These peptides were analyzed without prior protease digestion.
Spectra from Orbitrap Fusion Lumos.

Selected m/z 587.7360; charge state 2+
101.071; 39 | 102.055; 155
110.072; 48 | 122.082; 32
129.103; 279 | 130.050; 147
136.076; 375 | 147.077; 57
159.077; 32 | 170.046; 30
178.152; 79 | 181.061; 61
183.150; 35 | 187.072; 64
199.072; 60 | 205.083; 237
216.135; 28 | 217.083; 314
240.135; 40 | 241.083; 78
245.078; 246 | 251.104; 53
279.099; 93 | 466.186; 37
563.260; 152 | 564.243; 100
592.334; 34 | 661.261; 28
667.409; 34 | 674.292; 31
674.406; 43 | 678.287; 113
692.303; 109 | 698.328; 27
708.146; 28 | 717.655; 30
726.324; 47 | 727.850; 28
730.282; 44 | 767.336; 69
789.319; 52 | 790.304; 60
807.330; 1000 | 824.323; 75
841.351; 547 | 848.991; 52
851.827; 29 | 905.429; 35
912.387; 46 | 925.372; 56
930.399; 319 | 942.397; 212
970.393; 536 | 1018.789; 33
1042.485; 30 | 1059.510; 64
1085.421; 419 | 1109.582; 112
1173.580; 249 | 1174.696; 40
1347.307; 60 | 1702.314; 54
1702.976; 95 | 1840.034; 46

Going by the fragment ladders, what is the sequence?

Given a precursor m/z of 587.7360 and a charge of 2+, the neutral mass equals 1173.457 Da.

The y ladder begins at 19.018 (water plus a proton) and is read from the C-terminus:
y 205.083: +186.065 = a gap that fits W, or A + D, or E + G (order open)
y 767.336: +562.253 = a gap, left open
y 930.399: +163.063 = Y
The gap from the last y ion to the whole peptide (MH+) is 244.07, which corresponds to a gap that fits D + E (order open)

Starting from a proton (1.007), the b series reads from the N-terminus:
b2 245.078: +244.071 = a gap that fits D + E, or M(+15.99) + P (order open)
b4 564.243: +319.165 = a gap that fits R + Y (order open)
b5 692.303: +128.060 = Q
b6 807.330: +115.027 = D
b7 970.393: +163.063 = Y
b8 1085.421: +115.028 = D
Step from the last b ion to MH+ less water: 71.03 = A

Across the two ladders, b 564.243 to the complement of y 767.336: 156.11 = R

Putting the steps together: [244.071 Da]YRQDYDA. This is not a full sequence.

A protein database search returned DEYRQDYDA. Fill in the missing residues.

Gap 244.071 -> DE (244.070)
Total: 1173.457 Da calculated, 1173.457 Da from the precursor.

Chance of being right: 0.99
Peak identities: 807.330 -> b6 | 970.393 -> b7 | 1085.421 -> b8 | 136.076 -> imm Y | 930.399 -> y7 | 217.083 -> a2 | 245.078 -> b2 | 205.083 -> y2 | 942.397 -> a7 | 102.055 -> imm E | 563.260 -> YRQD internal | 692.303 -> b5 | 564.243 -> b4 | 279.099 -> DY internal | 767.336 -> y6 | 187.072 -> y2-18 | 790.304 -> b6-17 | 251.104 -> DY-28 internal | 789.319 -> b6-18 | 912.387 -> y7-18 | 101.071 -> imm Q | 674.292 -> b5-18